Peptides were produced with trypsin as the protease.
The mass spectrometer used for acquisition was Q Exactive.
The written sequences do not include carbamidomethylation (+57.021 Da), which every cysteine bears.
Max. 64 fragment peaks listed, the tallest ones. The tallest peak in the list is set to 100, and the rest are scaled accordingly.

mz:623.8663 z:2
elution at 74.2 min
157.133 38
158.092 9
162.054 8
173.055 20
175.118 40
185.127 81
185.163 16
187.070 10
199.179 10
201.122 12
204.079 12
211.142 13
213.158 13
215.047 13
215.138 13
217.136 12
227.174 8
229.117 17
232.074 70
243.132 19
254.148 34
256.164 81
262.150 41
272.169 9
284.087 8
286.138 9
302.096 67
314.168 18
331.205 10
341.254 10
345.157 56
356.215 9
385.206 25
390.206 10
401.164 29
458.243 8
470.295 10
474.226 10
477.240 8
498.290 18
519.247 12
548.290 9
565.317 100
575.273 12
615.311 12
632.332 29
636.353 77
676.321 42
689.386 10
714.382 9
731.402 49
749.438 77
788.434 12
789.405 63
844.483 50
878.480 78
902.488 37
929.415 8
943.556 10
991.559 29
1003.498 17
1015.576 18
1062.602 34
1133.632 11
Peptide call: IAALELAPHGVR (0.99)
Monoisotopic mass: 1245.7194 Da
Cleavages seen: 9 of 11
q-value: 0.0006
Observed mass: 1245.718 Da
Residues whose order the peaks leave open: P8-H9, G10-V11
Explained peaks: 157.133: a(2); 158.092: y(1)-NH3; 175.118: y(1); 185.127: b(2); 215.138: internal LE-CO; 243.132: internal LE; 256.164: b(3); 314.168: internal ALE; 331.205: y(3); 356.215: internal LEL; 385.206: internal AALE; 470.295: a(5); 498.290: b(5); 548.290: y(5)-NH3; 565.317: y(5); 636.353: y(6); 749.438: y(7); 878.480: y(8); 991.559: y(9); 1062.602: y(10); 1133.632: y(11)